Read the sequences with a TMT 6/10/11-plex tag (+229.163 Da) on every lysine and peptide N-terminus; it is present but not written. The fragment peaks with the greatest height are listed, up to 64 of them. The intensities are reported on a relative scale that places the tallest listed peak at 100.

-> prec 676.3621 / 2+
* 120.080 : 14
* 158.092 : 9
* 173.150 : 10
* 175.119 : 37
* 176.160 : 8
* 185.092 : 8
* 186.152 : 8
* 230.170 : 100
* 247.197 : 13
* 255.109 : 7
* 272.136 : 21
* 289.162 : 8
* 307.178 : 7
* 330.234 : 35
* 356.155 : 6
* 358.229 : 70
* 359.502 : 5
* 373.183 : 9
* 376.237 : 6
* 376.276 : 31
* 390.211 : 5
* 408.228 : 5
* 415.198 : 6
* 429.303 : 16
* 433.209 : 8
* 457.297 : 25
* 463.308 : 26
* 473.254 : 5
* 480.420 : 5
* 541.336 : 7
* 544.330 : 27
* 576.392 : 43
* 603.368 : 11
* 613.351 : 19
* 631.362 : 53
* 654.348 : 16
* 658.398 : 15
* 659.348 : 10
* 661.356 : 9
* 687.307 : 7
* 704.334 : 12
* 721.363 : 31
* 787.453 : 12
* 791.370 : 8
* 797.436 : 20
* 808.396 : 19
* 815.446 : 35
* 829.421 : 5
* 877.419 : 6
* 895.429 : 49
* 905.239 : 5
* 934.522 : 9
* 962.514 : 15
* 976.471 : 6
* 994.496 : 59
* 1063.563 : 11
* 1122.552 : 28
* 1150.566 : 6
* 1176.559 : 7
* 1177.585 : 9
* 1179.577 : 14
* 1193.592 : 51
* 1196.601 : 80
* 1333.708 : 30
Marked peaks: 175.119 is y1 +R, 289.162 is y2 +N, 390.211 is y3 +T, 721.363 is y6 +PSF, 808.396 is y7 +S, 895.429 is y8 +S, 994.496 is y9 +V, 358.229 is b1 +Q, 457.297 is b2 +V, 544.330 is b3 +S, 631.362 is b4 +S, 815.446 is b6 +PS, 962.514 is b7 +F, 1063.563 is b8 +T, 158.092 is y1-NH3, 272.136 is y2-NH3, 373.183 is y3-NH3, 704.334 is y6-NH3, 791.370 is y7-NH3, 877.419 is y8-H2O, 613.351 is b4-H2O, 797.436 is b6-H2O, 330.234 is a1, 429.303 is a2, 603.368 is a4, 787.453 is a6, 934.522 is a7, 185.092 is int(SP), 433.209 is int(PSFT), 120.080 is imm(F), 230.170 is cleaved tag
Interpretation: QVSSPSFTNR
Match probability: 99%
Elemental formula: C55[13C]4H95N16[15N]O19
Matched intensity: 60%
Bond coverage: 8 of 9
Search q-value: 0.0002
Observed mass: 1350.710 Da

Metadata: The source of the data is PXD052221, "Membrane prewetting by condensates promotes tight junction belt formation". In terms of species, the sample is from Canis lupus familiaris. Sample details: strain: MDCK-II. Protease used: trypsin. Data were collected on Orbitrap Fusion Lumos.